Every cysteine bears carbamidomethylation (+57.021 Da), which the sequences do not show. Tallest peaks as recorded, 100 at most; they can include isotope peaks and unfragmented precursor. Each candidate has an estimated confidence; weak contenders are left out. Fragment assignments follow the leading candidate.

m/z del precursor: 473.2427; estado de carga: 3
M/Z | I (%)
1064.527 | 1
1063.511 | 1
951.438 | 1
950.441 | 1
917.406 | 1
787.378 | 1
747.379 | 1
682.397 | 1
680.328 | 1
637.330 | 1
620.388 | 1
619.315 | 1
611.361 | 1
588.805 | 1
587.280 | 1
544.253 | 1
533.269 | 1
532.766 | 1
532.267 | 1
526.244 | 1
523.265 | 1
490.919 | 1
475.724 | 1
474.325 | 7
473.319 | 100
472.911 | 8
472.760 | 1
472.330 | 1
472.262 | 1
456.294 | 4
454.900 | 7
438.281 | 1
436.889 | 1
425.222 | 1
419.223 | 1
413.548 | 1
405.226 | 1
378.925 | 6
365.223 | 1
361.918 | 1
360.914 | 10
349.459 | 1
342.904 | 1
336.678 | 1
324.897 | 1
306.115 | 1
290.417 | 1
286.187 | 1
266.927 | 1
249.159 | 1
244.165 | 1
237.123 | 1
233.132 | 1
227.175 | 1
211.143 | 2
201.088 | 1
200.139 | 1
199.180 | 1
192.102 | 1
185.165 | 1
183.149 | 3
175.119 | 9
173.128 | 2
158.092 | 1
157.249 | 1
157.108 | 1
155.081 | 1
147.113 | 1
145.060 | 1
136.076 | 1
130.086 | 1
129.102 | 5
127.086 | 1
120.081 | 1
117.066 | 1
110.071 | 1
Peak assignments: 147.113: y1, 544.253: y4, 336.678: y5++, 787.378: y6, 950.441: y7, 475.724: y7++, 1063.511: y8, 532.267: y8++, 588.805: y9++, 637.330: y10++, 425.222: y10+++, 145.060: b2, 129.102: y1-H2O, 130.086: y1-NH3, 526.244: y4-H2O, 523.265: y8-H2O++, 117.066: a2, 110.071: imm(H), 136.076: imm(Y), 532.766: y8++ M+1, 533.269: y8++ M+2, 951.438: y7 M+1
Likeliest peptide: SGPILYDKEMHK
Match confidence: 0.99
Elemental formula: C63H100N16O19S | Mass error: -0.6 ppm | Bond coverage: 8 of 11 | Protein match: Putative NAD(P)H nitroreductase (BATR1942_01805, A0ABN3Z857) | Location: 145-156 | Order not shown by the fragments: S1-G2, E9-H11

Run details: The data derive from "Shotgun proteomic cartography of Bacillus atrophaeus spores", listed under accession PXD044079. This one is from Bacillus atrophaeus ATCC 9372. Peptides were produced with trypsin as the protease. Acquisition instrument: Q Exactive HF.